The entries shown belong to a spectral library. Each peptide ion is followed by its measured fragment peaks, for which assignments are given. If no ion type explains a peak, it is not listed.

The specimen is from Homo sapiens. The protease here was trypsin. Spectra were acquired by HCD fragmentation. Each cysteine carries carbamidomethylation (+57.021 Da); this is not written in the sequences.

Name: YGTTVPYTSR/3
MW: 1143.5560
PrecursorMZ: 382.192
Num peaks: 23
136.076 601 Imm-Y
173.128 39 internal-TV-CO
175.119 120 y1
201.123 29 internal-TV
221.092 157 b2
242.113 123 internal-GTT-H2O
245.128 31 y2-NH3
260.124 27 internal-GTT
262.150 42 y2
303.156 805 y5-H2O++
304.128 122 b3-H2O
312.162 39 y5++
322.137 62 b3
345.188 113 y3-H2O
363.199 131 y3
376.187 28 precursor-H2O+++
405.176 247 b4-H2O
423.188 64 b4
504.244 28 b5-H2O
508.251 661 y4-H2O
526.264 127 y4
605.303 999 y5-H2O
623.317 182 y5
Posterior probability: 0.99